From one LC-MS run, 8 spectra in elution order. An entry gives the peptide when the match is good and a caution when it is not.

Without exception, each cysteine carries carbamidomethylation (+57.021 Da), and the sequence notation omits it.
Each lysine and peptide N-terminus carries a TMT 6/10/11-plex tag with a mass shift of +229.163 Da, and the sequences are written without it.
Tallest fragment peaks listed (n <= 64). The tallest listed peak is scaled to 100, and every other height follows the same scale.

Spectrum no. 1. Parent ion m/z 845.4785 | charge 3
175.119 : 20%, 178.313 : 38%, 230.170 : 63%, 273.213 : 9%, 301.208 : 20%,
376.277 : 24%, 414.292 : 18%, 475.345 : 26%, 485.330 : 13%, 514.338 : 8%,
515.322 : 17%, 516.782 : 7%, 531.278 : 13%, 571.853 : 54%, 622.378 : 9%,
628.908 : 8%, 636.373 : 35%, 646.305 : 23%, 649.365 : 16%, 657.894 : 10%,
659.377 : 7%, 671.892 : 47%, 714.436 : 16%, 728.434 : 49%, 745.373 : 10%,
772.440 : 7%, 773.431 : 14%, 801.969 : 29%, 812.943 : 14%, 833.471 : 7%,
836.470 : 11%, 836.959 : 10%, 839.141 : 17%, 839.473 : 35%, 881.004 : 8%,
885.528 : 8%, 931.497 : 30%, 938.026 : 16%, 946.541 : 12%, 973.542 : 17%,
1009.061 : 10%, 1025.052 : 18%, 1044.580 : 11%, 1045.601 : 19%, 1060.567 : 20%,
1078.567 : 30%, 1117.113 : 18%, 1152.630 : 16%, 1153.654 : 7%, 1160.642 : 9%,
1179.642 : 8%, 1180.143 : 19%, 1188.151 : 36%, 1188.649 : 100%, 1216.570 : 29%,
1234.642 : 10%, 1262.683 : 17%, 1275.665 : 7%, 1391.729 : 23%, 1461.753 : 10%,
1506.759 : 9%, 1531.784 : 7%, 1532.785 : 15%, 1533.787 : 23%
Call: ALAGQKDEALFSANAAALASR selected as M+1
Match confidence: very high
Calculated mass: 2532.4066 Da | Intensity explained: 54% | Residues the ladder does not order: G4-K6, S12-A13, L18-S20
Peaks accounted for:
175.119 : 20% = y1, 178.313 : 38% = ?, 230.170 : 63% = whole tag, 273.213 : 9% = a1, 301.208 : 20% = b1,
376.277 : 24% = ?, 414.292 : 18% = b2, 475.345 : 26% = ?, 485.330 : 13% = b3, 514.338 : 8% = b6(2+),
515.322 : 17% = ?, 516.782 : 7% = ?, 531.278 : 13% = y11-17(2+), 571.853 : 54% = b7(2+), 622.378 : 9% = ?,
628.908 : 8% = ?, 636.373 : 35% = b8(2+), 646.305 : 23% = ?, 649.365 : 16% = ?, 657.894 : 10% = ?,
659.377 : 7% = ?, 671.892 : 47% = b9(2+), 714.436 : 16% = ?, 728.434 : 49% = b10(2+), 745.373 : 10% = y15-17(2+),
772.440 : 7% = ?, 773.431 : 14% = y8, 801.969 : 29% = b11(2+), 812.943 : 14% = ?, 833.471 : 7% = ?,
836.470 : 11% = ?, 836.959 : 10% = ?, 839.141 : 17% = p-18(3+), 839.473 : 35% = p-17(3+), 881.004 : 8% = b13(2+),
885.528 : 8% = ?, 931.497 : 30% = y10, 938.026 : 16% = b14(2+), 946.541 : 12% = ?, 973.542 : 17% = b15(2+),
1009.061 : 10% = b16(2+), 1025.052 : 18% = y18(2+), 1044.580 : 11% = b17(2+), 1045.601 : 19% = ?, 1060.567 : 20% = y19(2+),
1078.567 : 30% = y11, 1117.113 : 18% = y20(2+), 1152.630 : 16% = ?, 1153.654 : 7% = ?, 1160.642 : 9% = ?,
1179.642 : 8% = ?, 1180.143 : 19% = ?, 1188.151 : 36% = ?, 1188.649 : 100% = ?, 1216.570 : 29% = ?,
1234.642 : 10% = ?, 1262.683 : 17% = y13, 1275.665 : 7% = ?, 1391.729 : 23% = y14, 1461.753 : 10% = ?,
1506.759 : 9% = y15, 1531.784 : 7% = ?, 1532.785 : 15% = ?, 1533.787 : 23% = ?

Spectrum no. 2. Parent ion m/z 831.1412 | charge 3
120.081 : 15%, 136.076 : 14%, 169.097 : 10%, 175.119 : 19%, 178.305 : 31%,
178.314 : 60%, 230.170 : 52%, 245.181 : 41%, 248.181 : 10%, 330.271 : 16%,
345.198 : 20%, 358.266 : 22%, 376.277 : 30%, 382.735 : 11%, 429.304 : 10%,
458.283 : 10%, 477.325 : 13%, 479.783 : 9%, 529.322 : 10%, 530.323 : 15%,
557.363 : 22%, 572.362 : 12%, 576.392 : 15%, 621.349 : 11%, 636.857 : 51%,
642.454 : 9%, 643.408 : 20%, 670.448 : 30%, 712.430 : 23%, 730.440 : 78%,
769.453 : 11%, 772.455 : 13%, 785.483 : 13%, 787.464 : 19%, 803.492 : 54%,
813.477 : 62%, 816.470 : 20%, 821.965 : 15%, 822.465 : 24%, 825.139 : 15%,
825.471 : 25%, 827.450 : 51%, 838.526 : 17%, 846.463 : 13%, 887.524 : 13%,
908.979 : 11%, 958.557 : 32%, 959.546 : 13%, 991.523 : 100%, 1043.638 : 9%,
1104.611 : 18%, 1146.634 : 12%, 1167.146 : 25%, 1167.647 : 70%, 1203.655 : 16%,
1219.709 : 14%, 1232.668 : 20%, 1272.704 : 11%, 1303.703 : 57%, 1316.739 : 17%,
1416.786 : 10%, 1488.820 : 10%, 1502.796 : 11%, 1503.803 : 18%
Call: KTPASFEPSIDYVVTK, carrying a sodium ion in place of a proton (+21.982 Da) at an undetermined site
Match confidence: low
Peaks accounted for:
120.081 : 15% = imm F, 136.076 : 14% = imm Y, 169.097 : 10% = ?, 175.119 : 19% = ?, 178.305 : 31% = ?,
178.314 : 60% = ?, 230.170 : 52% = whole tag, 245.181 : 41% = ?, 248.181 : 10% = ?, 330.271 : 16% = ?,
345.198 : 20% = ?, 358.266 : 22% = y1-18, 376.277 : 30% = y1, 382.735 : 11% = ?, 429.304 : 10% = ?,
458.283 : 10% = ?, 477.325 : 13% = y2, 479.783 : 9% = ?, 529.322 : 10% = ?, 530.323 : 15% = ?,
557.363 : 22% = ?, 572.362 : 12% = ?, 576.392 : 15% = y3, 621.349 : 11% = ?, 636.857 : 51% = y9(2+),
642.454 : 9% = ?, 643.408 : 20% = ?, 670.448 : 30% = ?, 712.430 : 23% = ?, 730.440 : 78% = ?,
769.453 : 11% = ?, 772.455 : 13% = ?, 785.483 : 13% = ?, 787.464 : 19% = ?, 803.492 : 54% = ?,
813.477 : 62% = ?, 816.470 : 20% = ?, 821.965 : 15% = ?, 822.465 : 24% = ?, 825.139 : 15% = p-18(3+),
825.471 : 25% = p-17(3+), 827.450 : 51% = b11(2+), 838.526 : 17% = y5, 846.463 : 13% = ?, 887.524 : 13% = ?,
908.979 : 11% = b12(2+), 958.557 : 32% = ?, 959.546 : 13% = ?, 991.523 : 100% = ?, 1043.638 : 9% = ?,
1104.611 : 18% = ?, 1146.634 : 12% = ?, 1167.146 : 25% = ?, 1167.647 : 70% = ?, 1203.655 : 16% = ?,
1219.709 : 14% = b7, 1232.668 : 20% = ?, 1272.704 : 11% = y9, 1303.703 : 57% = ?, 1316.739 : 17% = ?,
1416.786 : 10% = ?, 1488.820 : 10% = ?, 1502.796 : 11% = ?, 1503.803 : 18% = ?

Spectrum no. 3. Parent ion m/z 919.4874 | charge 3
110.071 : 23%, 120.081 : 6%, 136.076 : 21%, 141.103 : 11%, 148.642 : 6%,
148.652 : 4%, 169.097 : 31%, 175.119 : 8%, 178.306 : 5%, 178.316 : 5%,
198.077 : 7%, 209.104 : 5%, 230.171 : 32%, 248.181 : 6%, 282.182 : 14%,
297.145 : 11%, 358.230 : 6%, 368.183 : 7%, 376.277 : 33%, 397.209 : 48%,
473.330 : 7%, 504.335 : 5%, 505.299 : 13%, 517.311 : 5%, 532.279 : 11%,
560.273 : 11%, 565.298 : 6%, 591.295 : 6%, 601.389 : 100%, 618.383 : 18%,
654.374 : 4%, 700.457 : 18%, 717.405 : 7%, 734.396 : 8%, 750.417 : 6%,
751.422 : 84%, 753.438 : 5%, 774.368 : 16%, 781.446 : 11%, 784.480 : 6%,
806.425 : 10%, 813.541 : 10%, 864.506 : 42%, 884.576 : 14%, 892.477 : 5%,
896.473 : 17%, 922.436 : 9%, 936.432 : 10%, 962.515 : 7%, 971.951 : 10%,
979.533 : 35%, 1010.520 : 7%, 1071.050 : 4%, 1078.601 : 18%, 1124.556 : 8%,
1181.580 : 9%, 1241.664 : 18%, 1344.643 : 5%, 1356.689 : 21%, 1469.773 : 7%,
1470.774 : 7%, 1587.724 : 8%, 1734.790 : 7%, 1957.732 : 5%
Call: GAFLYDNNGYQDFHALVPQK selected as M+1
Match confidence: high
Calculated mass: 2754.4171 Da | Intensity explained: 42% | Residues the ladder does not order: G1-A2, Q11-D12
Peaks accounted for:
110.071 : 23% = imm H, 120.081 : 6% = imm F, 136.076 : 21% = imm Y, 141.103 : 11% = ?, 148.642 : 6% = ?,
148.652 : 4% = ?, 169.097 : 31% = ?, 175.119 : 8% = ?, 178.306 : 5% = ?, 178.316 : 5% = ?,
198.077 : 7% = ?, 209.104 : 5% = ?, 230.171 : 32% = whole tag, 248.181 : 6% = ?, 282.182 : 14% = ?,
297.145 : 11% = ?, 358.230 : 6% = b2, 368.183 : 7% = ?, 376.277 : 33% = y1, 397.209 : 48% = ?,
473.330 : 7% = ?, 504.335 : 5% = y2, 505.299 : 13% = b3, 517.311 : 5% = ?, 532.279 : 11% = ?,
560.273 : 11% = ?, 565.298 : 6% = ?, 591.295 : 6% = ?, 601.389 : 100% = y3, 618.383 : 18% = b4,
654.374 : 4% = ?, 700.457 : 18% = y4, 717.405 : 7% = ?, 734.396 : 8% = ?, 750.417 : 6% = ?,
751.422 : 84% = ?, 753.438 : 5% = ?, 774.368 : 16% = ?, 781.446 : 11% = b5, 784.480 : 6% = ?,
806.425 : 10% = ?, 813.541 : 10% = y5, 864.506 : 42% = ?, 884.576 : 14% = y6, 892.477 : 5% = ?,
896.473 : 17% = b6, 922.436 : 9% = ?, 936.432 : 10% = b14(2+), 962.515 : 7% = ?, 971.951 : 10% = b15(2+),
979.533 : 35% = ?, 1010.520 : 7% = b7, 1071.050 : 4% = ?, 1078.601 : 18% = ?, 1124.556 : 8% = b8,
1181.580 : 9% = b9, 1241.664 : 18% = ?, 1344.643 : 5% = b10, 1356.689 : 21% = ?, 1469.773 : 7% = ?,
1470.774 : 7% = ?, 1587.724 : 8% = b12, 1734.790 : 7% = b13, 1957.732 : 5% = ?

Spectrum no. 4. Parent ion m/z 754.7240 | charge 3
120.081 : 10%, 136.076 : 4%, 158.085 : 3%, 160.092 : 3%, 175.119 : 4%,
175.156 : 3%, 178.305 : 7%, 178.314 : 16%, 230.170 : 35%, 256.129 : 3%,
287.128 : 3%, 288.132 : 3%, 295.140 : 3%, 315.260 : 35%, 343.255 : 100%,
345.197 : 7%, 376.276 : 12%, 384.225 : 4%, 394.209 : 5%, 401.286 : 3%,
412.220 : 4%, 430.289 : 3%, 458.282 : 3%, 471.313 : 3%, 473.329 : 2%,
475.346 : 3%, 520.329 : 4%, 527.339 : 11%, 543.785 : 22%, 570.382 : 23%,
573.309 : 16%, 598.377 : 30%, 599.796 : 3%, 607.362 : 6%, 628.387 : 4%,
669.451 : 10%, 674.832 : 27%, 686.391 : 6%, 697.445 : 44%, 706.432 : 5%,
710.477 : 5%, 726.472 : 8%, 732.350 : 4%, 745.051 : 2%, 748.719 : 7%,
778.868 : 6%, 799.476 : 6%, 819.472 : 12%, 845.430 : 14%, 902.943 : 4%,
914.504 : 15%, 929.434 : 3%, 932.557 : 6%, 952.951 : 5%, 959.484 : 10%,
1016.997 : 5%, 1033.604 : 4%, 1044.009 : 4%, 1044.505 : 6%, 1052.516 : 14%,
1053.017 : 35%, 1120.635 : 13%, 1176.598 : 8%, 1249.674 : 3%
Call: DLDLIDFDSAAEVSGSK plus a sodium ion in place of a proton (+21.982 Da), site not determined
Match confidence: high
Peaks accounted for:
120.081 : 10% = imm F, 136.076 : 4% = ?, 158.085 : 3% = ?, 160.092 : 3% = ?, 175.119 : 4% = ?,
175.156 : 3% = ?, 178.305 : 7% = ?, 178.314 : 16% = ?, 230.170 : 35% = whole tag, 256.129 : 3% = ?,
287.128 : 3% = ?, 288.132 : 3% = ?, 295.140 : 3% = ?, 315.260 : 35% = ?, 343.255 : 100% = ?,
345.197 : 7% = b1, 376.276 : 12% = y1, 384.225 : 4% = ?, 394.209 : 5% = ?, 401.286 : 3% = ?,
412.220 : 4% = ?, 430.289 : 3% = a2, 458.282 : 3% = b2, 471.313 : 3% = ?, 473.329 : 2% = ?,
475.346 : 3% = ?, 520.329 : 4% = y3, 527.339 : 11% = ?, 543.785 : 22% = y9(2+), 570.382 : 23% = ?,
573.309 : 16% = b3, 598.377 : 30% = ?, 599.796 : 3% = ?, 607.362 : 6% = y4, 628.387 : 4% = ?,
669.451 : 10% = ?, 674.832 : 27% = y11(2+), 686.391 : 6% = b4, 697.445 : 44% = ?, 706.432 : 5% = y5,
710.477 : 5% = ?, 726.472 : 8% = ?, 732.350 : 4% = y12(2+), 745.051 : 2% = ?, 748.719 : 7% = p-18(3+),
778.868 : 6% = ?, 799.476 : 6% = b5, 819.472 : 12% = ?, 845.430 : 14% = y14(2+), 902.943 : 4% = y15(2+),
914.504 : 15% = b6, 929.434 : 3% = ?, 932.557 : 6% = ?, 952.951 : 5% = ?, 959.484 : 10% = y16(2+),
1016.997 : 5% = ?, 1033.604 : 4% = ?, 1044.009 : 4% = ?, 1044.505 : 6% = ?, 1052.516 : 14% = ?,
1053.017 : 35% = ?, 1120.635 : 13% = ?, 1176.598 : 8% = b8, 1249.674 : 3% = ?

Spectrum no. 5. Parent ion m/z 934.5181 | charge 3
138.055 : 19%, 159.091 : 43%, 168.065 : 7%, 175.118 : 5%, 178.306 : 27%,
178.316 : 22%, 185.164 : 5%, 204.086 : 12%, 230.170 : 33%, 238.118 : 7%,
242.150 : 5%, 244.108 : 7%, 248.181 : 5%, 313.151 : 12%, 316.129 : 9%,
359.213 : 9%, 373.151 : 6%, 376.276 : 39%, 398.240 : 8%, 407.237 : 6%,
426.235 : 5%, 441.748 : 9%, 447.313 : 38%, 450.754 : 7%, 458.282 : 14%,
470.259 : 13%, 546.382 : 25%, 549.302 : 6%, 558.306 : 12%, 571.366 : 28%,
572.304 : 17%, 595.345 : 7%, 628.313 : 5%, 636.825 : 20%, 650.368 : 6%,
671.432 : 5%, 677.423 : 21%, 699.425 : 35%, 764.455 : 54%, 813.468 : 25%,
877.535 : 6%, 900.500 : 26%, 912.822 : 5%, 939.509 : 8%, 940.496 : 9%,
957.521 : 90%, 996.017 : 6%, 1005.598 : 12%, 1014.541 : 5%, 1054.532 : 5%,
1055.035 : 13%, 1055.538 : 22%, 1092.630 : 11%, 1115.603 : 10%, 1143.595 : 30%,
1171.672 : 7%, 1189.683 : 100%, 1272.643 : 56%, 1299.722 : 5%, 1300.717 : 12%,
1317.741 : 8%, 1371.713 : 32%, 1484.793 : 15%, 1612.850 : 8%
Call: EVLQNSGWEVIQPSAGISMVAK
Match confidence: very high
Calculated mass: 2800.5199 Da | Intensity explained: 78% | Residues the ladder does not order: A15-G16
Peaks accounted for:
138.055 : 19% = ?, 159.091 : 43% = imm W, 168.065 : 7% = ?, 175.118 : 5% = ?, 178.306 : 27% = ?,
178.316 : 22% = ?, 185.164 : 5% = ?, 204.086 : 12% = ?, 230.170 : 33% = whole tag, 238.118 : 7% = ?,
242.150 : 5% = internal LQ, 244.108 : 7% = internal GW, 248.181 : 5% = ?, 313.151 : 12% = internal QPS, 316.129 : 9% = internal WE,
359.213 : 9% = b1, 373.151 : 6% = internal GWE, 376.276 : 39% = y1, 398.240 : 8% = ?, 407.237 : 6% = ?,
426.235 : 5% = internal IQPS, 441.748 : 9% = ?, 447.313 : 38% = y2, 450.754 : 7% = ?, 458.282 : 14% = b2,
470.259 : 13% = internal EVIQ, 546.382 : 25% = y3, 549.302 : 6% = ?, 558.306 : 12% = ?, 571.366 : 28% = b3,
572.304 : 17% = ?, 595.345 : 7% = y10(2+), 628.313 : 5% = ?, 636.825 : 20% = ?, 650.368 : 6% = y11-18(2+),
671.432 : 5% = a4, 677.423 : 21% = y4, 699.425 : 35% = b4, 764.455 : 54% = y5, 813.468 : 25% = b5,
877.535 : 6% = y6, 900.500 : 26% = b6, 912.822 : 5% = ?, 939.509 : 8% = b7-18, 940.496 : 9% = b7-17,
957.521 : 90% = b7, 996.017 : 6% = ?, 1005.598 : 12% = y8, 1014.541 : 5% = ?, 1054.532 : 5% = ?,
1055.035 : 13% = ?, 1055.538 : 22% = ?, 1092.630 : 11% = y9, 1115.603 : 10% = a8, 1143.595 : 30% = b8,
1171.672 : 7% = y10-18, 1189.683 : 100% = y10, 1272.643 : 56% = b9, 1299.722 : 5% = y11-18, 1300.717 : 12% = y11-17,
1317.741 : 8% = y11, 1371.713 : 32% = b10, 1484.793 : 15% = b11, 1612.850 : 8% = b12

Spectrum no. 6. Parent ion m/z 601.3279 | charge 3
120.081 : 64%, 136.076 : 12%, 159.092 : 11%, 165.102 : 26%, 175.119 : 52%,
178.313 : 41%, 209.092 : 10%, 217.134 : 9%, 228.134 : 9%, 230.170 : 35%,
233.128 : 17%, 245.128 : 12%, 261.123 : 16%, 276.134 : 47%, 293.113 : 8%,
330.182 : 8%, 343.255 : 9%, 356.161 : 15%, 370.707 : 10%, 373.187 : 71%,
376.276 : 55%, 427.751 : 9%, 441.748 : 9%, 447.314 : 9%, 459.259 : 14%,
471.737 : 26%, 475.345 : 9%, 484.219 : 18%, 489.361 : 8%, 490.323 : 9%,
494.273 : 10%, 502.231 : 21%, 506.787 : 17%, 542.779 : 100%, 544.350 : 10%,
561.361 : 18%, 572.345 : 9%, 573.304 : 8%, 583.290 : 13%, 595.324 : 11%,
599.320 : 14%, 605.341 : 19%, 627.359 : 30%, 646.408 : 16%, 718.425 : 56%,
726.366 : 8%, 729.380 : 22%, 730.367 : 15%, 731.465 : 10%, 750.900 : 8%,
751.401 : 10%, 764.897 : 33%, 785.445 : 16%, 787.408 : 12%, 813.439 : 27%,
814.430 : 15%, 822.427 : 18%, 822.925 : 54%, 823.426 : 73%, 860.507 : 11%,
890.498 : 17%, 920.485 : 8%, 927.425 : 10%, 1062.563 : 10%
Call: no reliable match

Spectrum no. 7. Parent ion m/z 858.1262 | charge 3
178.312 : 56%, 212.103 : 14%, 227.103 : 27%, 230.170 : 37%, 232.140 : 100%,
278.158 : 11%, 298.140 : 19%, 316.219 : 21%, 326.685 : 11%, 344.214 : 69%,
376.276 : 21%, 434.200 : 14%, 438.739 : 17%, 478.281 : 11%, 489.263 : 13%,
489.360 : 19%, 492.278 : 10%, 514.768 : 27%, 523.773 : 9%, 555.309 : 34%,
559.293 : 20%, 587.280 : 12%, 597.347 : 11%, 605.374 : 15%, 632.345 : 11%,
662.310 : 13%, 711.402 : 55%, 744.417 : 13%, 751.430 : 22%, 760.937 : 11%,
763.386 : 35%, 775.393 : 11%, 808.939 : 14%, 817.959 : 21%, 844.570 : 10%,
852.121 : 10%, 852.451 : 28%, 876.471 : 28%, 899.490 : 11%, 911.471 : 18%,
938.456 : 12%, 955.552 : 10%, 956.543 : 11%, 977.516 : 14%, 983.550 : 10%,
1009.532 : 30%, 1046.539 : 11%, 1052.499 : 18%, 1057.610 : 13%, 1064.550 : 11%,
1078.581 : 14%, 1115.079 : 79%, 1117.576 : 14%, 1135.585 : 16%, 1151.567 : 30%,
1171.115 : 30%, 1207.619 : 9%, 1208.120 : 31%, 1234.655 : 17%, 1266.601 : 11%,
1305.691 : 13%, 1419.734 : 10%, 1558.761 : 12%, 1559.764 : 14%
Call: not identified

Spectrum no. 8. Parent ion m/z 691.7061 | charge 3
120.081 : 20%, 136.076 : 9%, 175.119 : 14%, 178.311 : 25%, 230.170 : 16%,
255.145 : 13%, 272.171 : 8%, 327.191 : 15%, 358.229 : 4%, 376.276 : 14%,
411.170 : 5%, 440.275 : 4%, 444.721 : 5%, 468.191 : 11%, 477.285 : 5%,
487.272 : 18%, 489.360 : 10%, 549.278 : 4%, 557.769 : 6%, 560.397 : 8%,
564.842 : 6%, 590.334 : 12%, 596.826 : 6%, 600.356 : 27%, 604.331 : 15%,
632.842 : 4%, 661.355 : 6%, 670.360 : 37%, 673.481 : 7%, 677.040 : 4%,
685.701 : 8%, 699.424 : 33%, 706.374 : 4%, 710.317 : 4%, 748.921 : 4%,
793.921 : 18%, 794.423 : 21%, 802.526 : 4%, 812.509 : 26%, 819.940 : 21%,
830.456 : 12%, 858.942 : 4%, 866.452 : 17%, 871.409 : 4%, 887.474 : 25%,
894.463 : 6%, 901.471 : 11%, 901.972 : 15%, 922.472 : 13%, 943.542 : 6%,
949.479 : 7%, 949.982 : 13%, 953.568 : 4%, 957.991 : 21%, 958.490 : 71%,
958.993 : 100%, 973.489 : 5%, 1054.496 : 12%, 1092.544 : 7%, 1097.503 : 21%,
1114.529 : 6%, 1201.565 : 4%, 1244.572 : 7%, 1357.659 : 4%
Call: GAELVLFPEGFIGGYPR with a sodium ion in place of a proton (+21.982 Da) (unlocalised)
Match confidence: high
Peaks accounted for:
120.081 : 20% = imm F, 136.076 : 9% = imm Y, 175.119 : 14% = y1, 178.311 : 25% = ?, 230.170 : 16% = whole tag,
255.145 : 13% = y2-17, 272.171 : 8% = y2, 327.191 : 15% = ?, 358.229 : 4% = b2, 376.276 : 14% = ?,
411.170 : 5% = ?, 440.275 : 4% = ?, 444.721 : 5% = ?, 468.191 : 11% = ?, 477.285 : 5% = ?,
487.272 : 18% = b3, 489.360 : 10% = ?, 549.278 : 4% = y5, 557.769 : 6% = y10(2+), 560.397 : 8% = ?,
564.842 : 6% = ?, 590.334 : 12% = ?, 596.826 : 6% = ?, 600.356 : 27% = b4, 604.331 : 15% = ?,
632.842 : 4% = ?, 661.355 : 6% = ?, 670.360 : 37% = ?, 673.481 : 7% = ?, 677.040 : 4% = ?,
685.701 : 8% = p-18(3+), 699.424 : 33% = b5, 706.374 : 4% = ?, 710.317 : 4% = ?, 748.921 : 4% = ?,
793.921 : 18% = y14(2+), 794.423 : 21% = y14(2+) isotope, 802.526 : 4% = ?, 812.509 : 26% = b6, 819.940 : 21% = ?,
830.456 : 12% = ?, 858.942 : 4% = ?, 866.452 : 17% = y8, 871.409 : 4% = ?, 887.474 : 25% = ?,
894.463 : 6% = ?, 901.471 : 11% = ?, 901.972 : 15% = ?, 922.472 : 13% = ?, 943.542 : 6% = ?,
949.479 : 7% = ?, 949.982 : 13% = ?, 953.568 : 4% = ?, 957.991 : 21% = ?, 958.490 : 71% = ?,
958.993 : 100% = ?, 973.489 : 5% = ?, 1054.496 : 12% = ?, 1092.544 : 7% = ?, 1097.503 : 21% = y10-17,
1114.529 : 6% = y10, 1201.565 : 4% = ?, 1244.572 : 7% = y11-17, 1357.659 : 4% = y12-17

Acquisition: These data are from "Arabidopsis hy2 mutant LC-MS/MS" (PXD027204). The biological source of the sample is Arabidopsis thaliana. Sample details: strain: Col-4; material: seedlings; genotype: wild type; medium: half-strength Murashige and Skoog, 1% sucrose, agar; fraction: 5. Protease for the digest: trypsin. Instrument: Orbitrap Fusion Lumos; fragmentation: HCD.